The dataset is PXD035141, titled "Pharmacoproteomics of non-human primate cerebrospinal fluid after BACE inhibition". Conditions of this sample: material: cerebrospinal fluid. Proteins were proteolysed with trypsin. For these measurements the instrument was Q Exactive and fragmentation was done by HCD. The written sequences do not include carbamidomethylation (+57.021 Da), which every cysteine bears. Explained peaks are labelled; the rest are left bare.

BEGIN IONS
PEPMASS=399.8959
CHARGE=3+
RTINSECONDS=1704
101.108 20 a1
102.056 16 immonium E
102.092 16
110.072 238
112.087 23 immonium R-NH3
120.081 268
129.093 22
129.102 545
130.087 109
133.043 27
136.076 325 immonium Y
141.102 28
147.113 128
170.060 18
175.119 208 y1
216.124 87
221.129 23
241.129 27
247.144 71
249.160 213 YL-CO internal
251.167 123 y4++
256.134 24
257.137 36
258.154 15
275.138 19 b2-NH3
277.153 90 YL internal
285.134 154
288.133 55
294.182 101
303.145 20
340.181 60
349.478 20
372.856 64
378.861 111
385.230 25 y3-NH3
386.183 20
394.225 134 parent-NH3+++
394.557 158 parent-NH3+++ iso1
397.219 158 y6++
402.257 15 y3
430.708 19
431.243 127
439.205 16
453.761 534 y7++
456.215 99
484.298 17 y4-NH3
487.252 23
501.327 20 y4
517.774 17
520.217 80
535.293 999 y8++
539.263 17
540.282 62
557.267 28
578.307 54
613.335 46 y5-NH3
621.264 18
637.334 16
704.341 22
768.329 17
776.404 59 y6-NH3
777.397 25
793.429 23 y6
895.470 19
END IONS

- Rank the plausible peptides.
  1. KYLYEVARR, probability 0.99